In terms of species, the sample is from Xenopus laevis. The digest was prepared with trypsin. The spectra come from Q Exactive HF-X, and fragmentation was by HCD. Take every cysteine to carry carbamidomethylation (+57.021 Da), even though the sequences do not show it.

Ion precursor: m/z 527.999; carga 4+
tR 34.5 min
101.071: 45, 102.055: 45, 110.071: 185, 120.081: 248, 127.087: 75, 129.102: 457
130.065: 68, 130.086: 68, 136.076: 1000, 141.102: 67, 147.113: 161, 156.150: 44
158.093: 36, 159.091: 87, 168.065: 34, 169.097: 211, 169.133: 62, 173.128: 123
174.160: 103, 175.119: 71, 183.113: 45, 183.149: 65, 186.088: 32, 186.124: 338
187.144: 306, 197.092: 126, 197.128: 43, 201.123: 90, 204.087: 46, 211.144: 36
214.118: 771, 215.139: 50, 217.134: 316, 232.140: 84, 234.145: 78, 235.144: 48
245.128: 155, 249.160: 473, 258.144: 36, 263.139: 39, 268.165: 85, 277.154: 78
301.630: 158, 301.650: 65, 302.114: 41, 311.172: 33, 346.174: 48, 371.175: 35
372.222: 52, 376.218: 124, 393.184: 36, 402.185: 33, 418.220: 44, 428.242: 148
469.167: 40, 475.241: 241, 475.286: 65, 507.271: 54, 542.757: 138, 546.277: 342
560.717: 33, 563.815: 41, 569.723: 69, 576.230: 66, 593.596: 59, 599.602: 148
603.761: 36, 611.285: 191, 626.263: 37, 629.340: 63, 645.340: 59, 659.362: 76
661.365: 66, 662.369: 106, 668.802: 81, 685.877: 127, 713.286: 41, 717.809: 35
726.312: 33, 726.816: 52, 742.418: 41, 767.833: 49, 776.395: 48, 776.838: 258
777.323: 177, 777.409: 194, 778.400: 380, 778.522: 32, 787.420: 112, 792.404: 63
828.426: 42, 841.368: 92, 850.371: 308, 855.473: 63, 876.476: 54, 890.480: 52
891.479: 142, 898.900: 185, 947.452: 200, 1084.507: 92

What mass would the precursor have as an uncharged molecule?
2107.967 Da, where the mass equals 4 times (m/z − 1.00728).

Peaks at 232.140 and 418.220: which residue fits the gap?
A gap of 186.080 fits tryptophan (W), residue mass 186.079.

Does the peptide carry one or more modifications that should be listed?
No modifications to list.

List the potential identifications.
VNVPFTDDHHCQIAGWGR
Confidence: secure

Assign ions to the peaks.
101.071 immonium Q | 110.071 immonium H | 120.081 immonium F | 158.093 y1-17 | 159.091 immonium W | 175.119 y1 | 186.124 a2 | 197.092 b2-17 | 214.118 b2 | 232.140 y2 | 311.172 int(NVP) | 346.174 int(PFT) | 418.220 y3 | 469.167 int(TDDH) | 475.241 y4 | 542.757 y9^2+ | 546.277 y5 | 576.230 int(PFTDD) | 599.602 y15^3+ | 611.285 y10^2+ | 659.362 y6 | 668.802 y11^2+ | 713.286 int(PFTDDH) | 726.312 y12^2+ | 726.816 y12^2+ isotope | 767.833 y13-18^2+ | 776.838 y13^2+ | 787.420 y7 | 841.368 y14-18^2+ | 850.371 y14^2+ | 898.900 y15^2+ | 947.452 y8 | 1084.507 y9